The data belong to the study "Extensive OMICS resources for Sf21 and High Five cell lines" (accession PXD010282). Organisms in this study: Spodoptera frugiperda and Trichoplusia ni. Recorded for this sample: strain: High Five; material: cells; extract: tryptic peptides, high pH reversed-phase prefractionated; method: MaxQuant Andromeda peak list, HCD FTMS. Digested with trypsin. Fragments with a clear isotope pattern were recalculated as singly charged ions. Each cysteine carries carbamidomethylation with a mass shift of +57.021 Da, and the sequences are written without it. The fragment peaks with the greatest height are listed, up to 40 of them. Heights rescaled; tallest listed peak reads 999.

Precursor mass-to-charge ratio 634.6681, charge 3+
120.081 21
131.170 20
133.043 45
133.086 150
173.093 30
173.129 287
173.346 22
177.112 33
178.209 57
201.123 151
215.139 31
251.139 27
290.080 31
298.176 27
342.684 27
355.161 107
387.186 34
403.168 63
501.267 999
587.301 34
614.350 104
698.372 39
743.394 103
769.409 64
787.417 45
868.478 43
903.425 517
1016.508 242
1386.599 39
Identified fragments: immonium C(cam) 133.043; int TA 173.093; a2 173.129; b2 201.123; int LT 215.139; y4++ 251.139; int CE 290.080; int PQE 355.161; y3-NH3 387.186; int ICE 403.168; y4 501.267; y5 614.350; b7-H2O 698.372; y6 743.394; b8-H2O 769.409; b8 787.417; b9-H2O 868.478; y7 903.425; y8 1016.508
Top candidate: SLLTTAEAVICEIPQEK (90%)
Monoisotopic mass: 1900.9816 Da
Error: +0.5 ppm
Bonds covered: 7 of 16
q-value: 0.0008
Observed mass: 1900.982 Da
Cleavage: one end was not made by the enzyme